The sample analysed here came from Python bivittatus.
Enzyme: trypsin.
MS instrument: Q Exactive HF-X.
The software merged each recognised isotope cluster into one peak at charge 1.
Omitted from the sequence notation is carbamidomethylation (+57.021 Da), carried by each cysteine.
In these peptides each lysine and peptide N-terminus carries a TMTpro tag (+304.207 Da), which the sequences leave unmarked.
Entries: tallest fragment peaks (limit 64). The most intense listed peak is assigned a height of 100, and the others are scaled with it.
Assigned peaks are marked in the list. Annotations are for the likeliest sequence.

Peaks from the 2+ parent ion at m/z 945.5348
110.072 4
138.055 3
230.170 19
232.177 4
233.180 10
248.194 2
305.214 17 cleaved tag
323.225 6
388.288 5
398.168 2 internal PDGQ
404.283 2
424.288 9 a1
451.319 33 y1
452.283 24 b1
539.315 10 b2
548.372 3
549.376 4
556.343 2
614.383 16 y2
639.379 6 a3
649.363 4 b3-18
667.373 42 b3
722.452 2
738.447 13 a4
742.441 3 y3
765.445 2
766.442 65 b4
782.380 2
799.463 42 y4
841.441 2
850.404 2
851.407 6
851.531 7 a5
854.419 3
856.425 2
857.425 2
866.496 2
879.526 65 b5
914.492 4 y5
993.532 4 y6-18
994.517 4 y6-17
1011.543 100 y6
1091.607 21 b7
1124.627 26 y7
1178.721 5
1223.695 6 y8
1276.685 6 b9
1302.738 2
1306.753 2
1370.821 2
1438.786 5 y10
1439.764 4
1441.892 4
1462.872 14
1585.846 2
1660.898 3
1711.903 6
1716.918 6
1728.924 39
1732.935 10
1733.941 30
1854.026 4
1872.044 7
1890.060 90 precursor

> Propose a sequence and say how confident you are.
FSQVLPDGQYK, 99%